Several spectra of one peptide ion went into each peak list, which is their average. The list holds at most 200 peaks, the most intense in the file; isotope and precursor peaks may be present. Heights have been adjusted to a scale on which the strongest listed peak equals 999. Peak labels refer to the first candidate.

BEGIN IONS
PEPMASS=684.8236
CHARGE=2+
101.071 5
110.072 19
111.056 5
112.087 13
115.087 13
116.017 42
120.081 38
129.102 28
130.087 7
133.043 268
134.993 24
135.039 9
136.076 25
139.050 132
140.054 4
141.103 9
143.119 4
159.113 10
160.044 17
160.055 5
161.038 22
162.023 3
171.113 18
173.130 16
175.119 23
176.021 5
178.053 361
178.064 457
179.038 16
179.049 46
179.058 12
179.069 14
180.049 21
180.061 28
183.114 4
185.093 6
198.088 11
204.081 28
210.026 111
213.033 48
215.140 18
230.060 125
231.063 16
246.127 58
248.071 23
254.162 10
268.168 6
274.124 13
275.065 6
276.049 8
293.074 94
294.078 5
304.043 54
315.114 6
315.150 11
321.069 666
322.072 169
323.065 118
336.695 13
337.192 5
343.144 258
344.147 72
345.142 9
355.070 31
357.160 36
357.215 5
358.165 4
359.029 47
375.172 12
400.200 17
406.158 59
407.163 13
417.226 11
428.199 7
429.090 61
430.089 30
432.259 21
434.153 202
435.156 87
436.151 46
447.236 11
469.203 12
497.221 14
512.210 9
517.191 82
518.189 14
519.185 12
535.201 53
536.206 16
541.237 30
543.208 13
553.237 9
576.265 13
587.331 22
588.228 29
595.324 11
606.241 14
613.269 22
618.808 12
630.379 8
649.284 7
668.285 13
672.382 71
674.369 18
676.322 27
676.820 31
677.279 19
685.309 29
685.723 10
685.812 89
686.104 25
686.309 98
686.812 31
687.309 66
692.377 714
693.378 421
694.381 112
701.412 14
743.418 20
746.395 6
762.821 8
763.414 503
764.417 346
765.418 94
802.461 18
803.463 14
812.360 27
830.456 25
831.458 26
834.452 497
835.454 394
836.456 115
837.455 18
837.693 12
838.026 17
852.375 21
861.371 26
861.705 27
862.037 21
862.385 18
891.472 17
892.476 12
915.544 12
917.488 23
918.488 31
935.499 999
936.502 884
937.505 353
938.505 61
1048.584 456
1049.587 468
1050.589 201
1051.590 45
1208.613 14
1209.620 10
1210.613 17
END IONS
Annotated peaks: imm R-NH3 (112.087), a1 (133.043), imm Y (136.076), internal-GI-CO (143.119), internal-GI (171.113), internal-IT (215.140), internal-C[Carbamidomethyl]I-CO (246.127), internal-C[Carbamidomethyl]I (274.124), a2 (293.074), a2 iso1 (294.078), b2 (321.069), b2 iso1 (322.072), internal-C[Carbamidomethyl]IT-H2O (357.160), internal-ITAA (357.215), internal-C[Carbamidomethyl]IT-H2O iso1 (358.165), internal-C[Carbamidomethyl]IT (375.172), a3 (406.158), a3 iso1 (407.163), internal-PYR (417.226), y4 (432.259), b3 (434.153), b3 iso1 (435.156), b4-H2O (517.191), b4-H2O iso1 (518.189), b4 (535.201), b4 iso1 (536.206), internal-PYRGI (587.331), b5-H2O (588.228), y5 (595.324), b5 (606.241), a6 (649.284), y6-H2O (674.369), b6 (677.279), y6 (692.377), y6 iso1 (693.378), y6 iso2 (694.381), y7 (763.414), y7 iso1 (764.417), y7 iso2 (765.418), y8 (834.452), y8 iso1 (835.454), y8 iso2 (836.456), y8 iso3 (837.455), y9-H2O (917.488), y9 (935.499), y9 iso1 (936.502), y9 iso2 (937.505), y9 iso3 (938.505), y10 (1048.584), y10 iso1 (1049.587), y10 iso2 (1050.589), y10 iso3 (1051.590), y11 (1208.613), y11 iso1 (1209.620)
Best hit: C[Carbamidomethyl]C[Carbamidomethyl]ITAAPYRGIS
Estimated confidence: firm
Modifications: carbamidomethylation on C1 and carbamidomethylation on C2
Chemical formula: C57H93N17O18S2
Theoretical neutral mass: 1367.6326 Da
Cleavages seen: 8 of 11

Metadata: Sample from Homo sapiens. How were the ions fragmented? By HCD.